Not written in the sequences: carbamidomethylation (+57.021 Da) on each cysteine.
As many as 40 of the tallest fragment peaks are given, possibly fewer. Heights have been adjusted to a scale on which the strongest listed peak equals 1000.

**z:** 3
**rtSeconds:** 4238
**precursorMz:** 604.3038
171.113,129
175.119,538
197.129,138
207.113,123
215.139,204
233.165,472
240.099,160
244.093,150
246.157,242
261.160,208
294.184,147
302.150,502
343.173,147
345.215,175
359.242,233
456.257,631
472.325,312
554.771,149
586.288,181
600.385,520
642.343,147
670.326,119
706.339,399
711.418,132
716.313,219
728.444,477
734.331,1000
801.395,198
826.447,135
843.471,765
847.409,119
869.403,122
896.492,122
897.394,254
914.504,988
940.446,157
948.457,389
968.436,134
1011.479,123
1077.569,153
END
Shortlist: {"RGEIM(+15.99)MYAN(+0.98)QQLLAR": 0.80, "RGEIMM(+15.99)YAN(+0.98)QQLLAR": 0.15}
These differ only in where the modification sits.
Measured neutral mass: 1809.890 Da
Peak labels, assuming the first: {"175.119": "y1", "244.093": "int(N(+0.98)Q)", "246.157": "y2", "302.150": "b5²⁺", "343.173": "b3", "359.242": "y3", "456.257": "b4", "472.325": "y4", "600.385": "y5", "706.339": "a6", "711.418": "y6-NH3", "728.444": "y6", "734.331": "b6", "826.447": "y7-NH3", "843.471": "y7", "869.403": "a7", "897.394": "b7", "914.504": "y8", "940.446": "a8", "968.436": "b8", "1077.569": "y9"}

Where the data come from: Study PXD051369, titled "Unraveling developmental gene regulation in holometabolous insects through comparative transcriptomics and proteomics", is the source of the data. The origin of the sample is Bombyx mori. Peptides were produced with trypsin as the protease. Instrument and fragmentation method: Orbitrap Exploris 480, HCD.